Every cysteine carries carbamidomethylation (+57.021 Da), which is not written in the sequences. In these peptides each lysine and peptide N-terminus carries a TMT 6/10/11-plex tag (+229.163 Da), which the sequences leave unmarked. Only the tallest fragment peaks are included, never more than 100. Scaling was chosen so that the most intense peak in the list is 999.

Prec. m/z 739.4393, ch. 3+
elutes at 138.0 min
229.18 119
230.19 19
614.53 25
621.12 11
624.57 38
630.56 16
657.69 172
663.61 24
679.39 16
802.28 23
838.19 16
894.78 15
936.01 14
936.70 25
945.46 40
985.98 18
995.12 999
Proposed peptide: LLGTPPPAPQRPGYLTVPL
Conf.: 0.90
Mass error: +1.3 ppm | Share of listed intensity explained: 13%
Peaks accounted for:
229.18 → y2
614.53 → b4
802.28 → y15^2
945.46 → b16^2

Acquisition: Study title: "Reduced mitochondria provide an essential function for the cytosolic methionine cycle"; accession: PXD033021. The sample was taken from Paratrimastix pyriformis. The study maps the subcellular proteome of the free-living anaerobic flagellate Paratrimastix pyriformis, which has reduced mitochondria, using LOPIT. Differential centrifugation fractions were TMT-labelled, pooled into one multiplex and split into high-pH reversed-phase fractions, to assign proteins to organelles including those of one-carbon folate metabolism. Recorded for this sample: material: cells; tmt channels: differential centrifugation subcellular fractions (LOPIT). The sample was digested using trypsin. Spectra from Orbitrap Fusion, fragmentation method CID. Low-resolution MS/MS; allow 0.5 m/z on fragment masses.